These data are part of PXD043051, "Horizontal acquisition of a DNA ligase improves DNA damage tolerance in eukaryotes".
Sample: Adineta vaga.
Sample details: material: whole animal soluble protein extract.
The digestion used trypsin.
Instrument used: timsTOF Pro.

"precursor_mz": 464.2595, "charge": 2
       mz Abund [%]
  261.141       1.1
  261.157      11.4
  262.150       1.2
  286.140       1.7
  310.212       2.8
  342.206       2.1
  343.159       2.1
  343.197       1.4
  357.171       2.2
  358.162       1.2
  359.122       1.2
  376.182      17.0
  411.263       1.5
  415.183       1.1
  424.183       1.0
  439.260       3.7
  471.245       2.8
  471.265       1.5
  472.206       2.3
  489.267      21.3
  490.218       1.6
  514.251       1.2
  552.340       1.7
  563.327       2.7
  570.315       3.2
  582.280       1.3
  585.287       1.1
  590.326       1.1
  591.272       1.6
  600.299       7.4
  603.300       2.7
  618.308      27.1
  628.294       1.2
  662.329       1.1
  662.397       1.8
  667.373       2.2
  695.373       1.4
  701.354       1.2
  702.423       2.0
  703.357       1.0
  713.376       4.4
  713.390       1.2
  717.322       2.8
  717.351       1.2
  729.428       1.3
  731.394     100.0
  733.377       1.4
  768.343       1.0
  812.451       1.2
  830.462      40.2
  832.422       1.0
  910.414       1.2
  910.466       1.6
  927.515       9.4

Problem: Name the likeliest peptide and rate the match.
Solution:
1. VPIEINDK (very likely, 85%)
2. PVIEINDK (long shot, 5%)

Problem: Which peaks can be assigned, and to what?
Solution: 310.212 b3, 343.159 IND internal, 376.182 y3, 411.263 a4, 439.260 b4, 472.206 EIND internal, 489.267 y4, 552.340 b5, 600.299 y5-H2O, 618.308 y5, 713.376 y6-H2O, 731.394 y6, 927.515 parent

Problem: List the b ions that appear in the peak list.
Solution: b3, b4 and b5.